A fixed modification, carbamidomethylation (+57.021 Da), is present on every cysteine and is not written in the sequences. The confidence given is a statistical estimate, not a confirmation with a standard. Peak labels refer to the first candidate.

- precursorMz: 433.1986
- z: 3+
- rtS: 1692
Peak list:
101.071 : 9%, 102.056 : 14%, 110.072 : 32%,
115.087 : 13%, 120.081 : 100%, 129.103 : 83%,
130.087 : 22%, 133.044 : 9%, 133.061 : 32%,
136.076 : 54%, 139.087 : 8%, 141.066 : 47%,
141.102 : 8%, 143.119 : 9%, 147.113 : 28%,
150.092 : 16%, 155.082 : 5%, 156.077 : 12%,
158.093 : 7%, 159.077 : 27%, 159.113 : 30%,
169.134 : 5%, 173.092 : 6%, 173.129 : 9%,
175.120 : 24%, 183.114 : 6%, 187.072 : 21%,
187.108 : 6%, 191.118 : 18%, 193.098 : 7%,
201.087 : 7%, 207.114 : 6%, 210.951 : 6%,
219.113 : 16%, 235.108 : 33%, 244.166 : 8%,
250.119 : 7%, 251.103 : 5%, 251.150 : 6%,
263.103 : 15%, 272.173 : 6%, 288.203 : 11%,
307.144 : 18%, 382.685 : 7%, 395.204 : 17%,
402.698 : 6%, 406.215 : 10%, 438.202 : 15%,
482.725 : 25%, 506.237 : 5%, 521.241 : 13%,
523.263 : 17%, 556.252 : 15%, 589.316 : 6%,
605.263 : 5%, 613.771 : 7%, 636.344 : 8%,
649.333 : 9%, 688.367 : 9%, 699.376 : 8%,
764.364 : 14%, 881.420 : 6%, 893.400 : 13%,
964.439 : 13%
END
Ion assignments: imm. F (120.081) | y1-H2O (129.103) | y1 (147.113) | a2 (159.077) | y8^2 (482.725) | y1-NH3 (130.087) | b2 (187.072) | y2 (307.144) | y9^2 (556.252) | y7-H2O^2 (438.202) | y6 (764.364) | imm. E (102.056) | y7 (893.400) | y4 (521.241) | y8 (964.439) | y3 (406.215) | y5 (649.333) | imm. C(cam) (133.044) | y6^2 (382.685) | y10^2 (613.771) | y10-NH3^2 (605.263)
Proposed peptide: ADFAEDKDVCK
Match confidence: almost certain, 99%
Modifications: only the fixed ones | Elemental formula: C54H84N14O21S | Monoisotopic mass: 1296.5656 Da | Mass error: +6.4 ppm | Share of listed intensity explained: 45% | Cleavages seen: 10 of 10 | Species: Bos taurus | Order not shown by the fragments: none

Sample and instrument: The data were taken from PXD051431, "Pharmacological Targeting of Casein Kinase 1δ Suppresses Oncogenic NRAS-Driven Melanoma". Organism(s): Homo sapiens. The sample: strain: SK-MEL-103; material: cells; treatment: bait: empty vector (FLAG-S); extract: tandem affinity purification (anti-FLAG then S-protein). The proteins had been digested by trypsin. The instrument was Q Exactive, and the fragmentation method was HCD.